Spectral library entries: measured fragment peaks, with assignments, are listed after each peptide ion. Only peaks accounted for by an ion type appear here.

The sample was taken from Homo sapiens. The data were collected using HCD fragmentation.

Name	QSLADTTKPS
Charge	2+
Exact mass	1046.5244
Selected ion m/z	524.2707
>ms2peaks
188.103 8 [a2] / 198.088 13 [b2-H2O] / 203.103 100 [y2] / 216.098 14 [b2]
230.150 22 [int. TK] / 311.171 12 [b3-H2O] / 312.154 23 [b3-NH3] / 329.182 9 [b3]
331.198 20 [y3] / 383.192 10 [b4-NH3] / 389.168 5 [int. ADTT] / 432.243 5 [y4]
497.234 18 [b5-H2O] / 515.265 36 [precursor-H2O++] / 533.293 16 [y5] / 648.320 26 [y6]
699.329 8 [b7-H2O] / 719.356 21 [y7] / 827.426 25 [b8-H2O] / 832.444 9 [y8]
919.471 6 [y9]
Probability: 99%